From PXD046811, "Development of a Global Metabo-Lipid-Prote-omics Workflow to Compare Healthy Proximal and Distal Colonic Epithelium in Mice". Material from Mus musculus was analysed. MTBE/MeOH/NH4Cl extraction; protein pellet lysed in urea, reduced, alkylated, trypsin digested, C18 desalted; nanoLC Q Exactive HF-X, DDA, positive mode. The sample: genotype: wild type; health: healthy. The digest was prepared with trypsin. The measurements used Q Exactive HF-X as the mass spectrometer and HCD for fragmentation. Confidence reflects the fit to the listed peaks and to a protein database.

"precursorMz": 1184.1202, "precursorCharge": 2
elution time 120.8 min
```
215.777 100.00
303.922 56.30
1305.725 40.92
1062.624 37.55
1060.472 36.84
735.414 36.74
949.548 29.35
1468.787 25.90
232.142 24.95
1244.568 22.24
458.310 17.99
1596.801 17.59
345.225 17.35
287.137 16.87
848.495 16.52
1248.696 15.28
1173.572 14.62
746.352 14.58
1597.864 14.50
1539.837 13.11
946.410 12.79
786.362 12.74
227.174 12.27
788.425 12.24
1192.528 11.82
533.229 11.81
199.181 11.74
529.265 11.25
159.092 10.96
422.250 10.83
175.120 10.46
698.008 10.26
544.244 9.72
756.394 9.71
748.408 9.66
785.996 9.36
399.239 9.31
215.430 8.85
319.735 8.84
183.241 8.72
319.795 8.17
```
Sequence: IITGQEEGAYGWITINYLLGR
ID confidence: near certain, 99%
Modifications: none | Elemental formula: C109H167N27O32 | Precursor mass error: -0.5 ppm | Bond coverage: 13 of 20 | Protein: Ectonucleoside triphosphate diphosphohydrolase 1 (Entpd1, P55772) | Stretches of unproven order: T3-G8, N16-Y17
Peak assignments: immonium W (159.092), y1 (175.120), a2 (199.181), b2 (227.174), y2 (232.142), int TGQ (287.137), y3 (345.225), y4 (458.310), y6 (735.414), y7 (848.495), y8 (949.548), y9 (1062.624), y10 (1248.696), y11 (1305.725), y12 (1468.787), y13 (1539.837)